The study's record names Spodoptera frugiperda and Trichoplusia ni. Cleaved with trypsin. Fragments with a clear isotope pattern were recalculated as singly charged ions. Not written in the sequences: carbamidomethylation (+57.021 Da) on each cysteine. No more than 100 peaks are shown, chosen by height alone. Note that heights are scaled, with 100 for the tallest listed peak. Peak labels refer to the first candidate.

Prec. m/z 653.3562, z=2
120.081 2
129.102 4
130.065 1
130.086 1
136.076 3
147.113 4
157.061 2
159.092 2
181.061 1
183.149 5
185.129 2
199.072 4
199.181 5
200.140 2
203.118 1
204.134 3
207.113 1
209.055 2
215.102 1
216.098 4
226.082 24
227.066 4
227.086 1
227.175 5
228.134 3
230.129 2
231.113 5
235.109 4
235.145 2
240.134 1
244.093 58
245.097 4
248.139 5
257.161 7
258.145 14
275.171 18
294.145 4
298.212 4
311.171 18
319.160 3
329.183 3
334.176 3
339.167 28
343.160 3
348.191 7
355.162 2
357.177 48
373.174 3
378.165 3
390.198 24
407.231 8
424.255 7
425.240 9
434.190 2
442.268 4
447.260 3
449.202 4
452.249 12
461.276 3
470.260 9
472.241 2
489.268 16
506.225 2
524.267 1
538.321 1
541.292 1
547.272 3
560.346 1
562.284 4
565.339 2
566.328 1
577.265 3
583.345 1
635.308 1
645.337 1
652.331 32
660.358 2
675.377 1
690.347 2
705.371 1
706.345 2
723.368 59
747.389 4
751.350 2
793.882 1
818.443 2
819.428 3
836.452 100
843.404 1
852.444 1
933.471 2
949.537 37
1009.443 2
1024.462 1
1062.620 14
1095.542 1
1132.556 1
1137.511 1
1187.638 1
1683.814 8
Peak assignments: 147.11 y1, 275.17 y2, 390.20 y3, 489.27 y4, 723.37 y6, 836.45 y7, 949.54 y8, 1062.62 y9, 244.09 b2, 357.18 b3, 470.26 b4, 583.35 b5, 129.10 y1-H2O, 130.09 y1-NH3, 257.16 y2-H2O, 258.15 y2-NH3, 373.17 y3-NH3, 472.24 y4-NH3, 635.31 y5-NH3, 706.35 y6-NH3, 818.44 y7-H2O, 819.43 y7-NH3, 226.08 b2-H2O, 227.07 b2-NH3, 339.17 b3-H2O, 452.25 b4-H2O, 565.34 b5-H2O, 216.10 a2, 329.18 a3, 442.27 a4, 185.13 internal IA, 199.18 internal LI-CO, 200.14 internal NL-CO, 207.11 internal AY-CO, 215.10 internal VD, 227.18 internal LI, 228.13 internal NL, 235.11 internal AY, 298.21 internal IIA, 334.18 internal AYV, 343.16 internal VDQ, 348.19 internal IAY, 378.17 internal YVD, 447.26 internal IAYV, 449.20 internal AYVD, 461.28 internal IIAY, 506.23 internal YVDQ, 136.08 Y immonium, 227.09 b2-H2O isotope, 245.10 b2 isotope
ID: ENLIIAYVDQK (99%)
Modifications: none
Calculated mass: 1304.6976 Da
Matched intensity: 77%
Bond coverage: 8 of 10
From protein: U3 small nucleolar RNA-associated protein 4 homolog (LOC113501228, A0A7E5WD50)
Protein positions: 574-584
Species: Trichoplusia ni
Observed mass: 1304.698 Da